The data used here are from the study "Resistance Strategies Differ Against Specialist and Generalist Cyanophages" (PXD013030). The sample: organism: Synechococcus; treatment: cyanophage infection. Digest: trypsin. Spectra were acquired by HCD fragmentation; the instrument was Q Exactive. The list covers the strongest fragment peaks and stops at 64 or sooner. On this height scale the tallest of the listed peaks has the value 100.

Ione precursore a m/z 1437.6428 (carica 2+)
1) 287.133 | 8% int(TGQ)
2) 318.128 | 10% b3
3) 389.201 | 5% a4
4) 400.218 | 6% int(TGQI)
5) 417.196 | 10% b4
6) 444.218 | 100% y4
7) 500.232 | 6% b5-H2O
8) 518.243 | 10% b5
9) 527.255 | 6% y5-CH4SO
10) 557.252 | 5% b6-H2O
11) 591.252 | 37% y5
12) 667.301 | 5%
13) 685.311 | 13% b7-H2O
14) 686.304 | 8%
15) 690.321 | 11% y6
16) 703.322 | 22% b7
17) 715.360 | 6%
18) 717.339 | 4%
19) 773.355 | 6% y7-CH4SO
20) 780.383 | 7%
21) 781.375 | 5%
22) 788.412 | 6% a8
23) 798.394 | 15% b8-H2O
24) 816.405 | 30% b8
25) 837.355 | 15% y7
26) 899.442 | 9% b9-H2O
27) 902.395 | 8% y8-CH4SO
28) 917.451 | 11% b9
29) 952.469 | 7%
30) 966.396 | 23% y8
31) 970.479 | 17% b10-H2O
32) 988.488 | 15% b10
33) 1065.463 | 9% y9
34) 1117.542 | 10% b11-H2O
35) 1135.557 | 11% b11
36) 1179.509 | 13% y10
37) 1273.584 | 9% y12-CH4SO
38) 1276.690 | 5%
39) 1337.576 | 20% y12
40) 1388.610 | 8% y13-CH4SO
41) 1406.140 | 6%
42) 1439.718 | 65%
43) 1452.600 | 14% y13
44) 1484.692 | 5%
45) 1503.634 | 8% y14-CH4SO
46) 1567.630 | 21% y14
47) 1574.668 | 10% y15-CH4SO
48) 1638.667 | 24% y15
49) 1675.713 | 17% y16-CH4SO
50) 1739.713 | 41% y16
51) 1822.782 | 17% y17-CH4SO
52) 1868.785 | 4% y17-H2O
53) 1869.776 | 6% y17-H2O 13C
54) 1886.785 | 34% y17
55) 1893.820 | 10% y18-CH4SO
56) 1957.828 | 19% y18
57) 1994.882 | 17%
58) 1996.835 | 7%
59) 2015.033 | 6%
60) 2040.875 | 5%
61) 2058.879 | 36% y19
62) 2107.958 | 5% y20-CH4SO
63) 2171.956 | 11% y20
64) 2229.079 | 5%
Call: TTDVTGQITAFTADDGTNVEM(+15.99)VM(+15.99)PGDR
Posterior probability: 99%
Modifications: oxidation on M21 and oxidation on M23 | Molecular formula: C117H188N32O48S2 | Calculated mass: 2873.2695 Da | Error: +0.5 ppm | Bond coverage: 19 of 26 | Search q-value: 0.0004 | Measured neutral mass: 2873.271 Da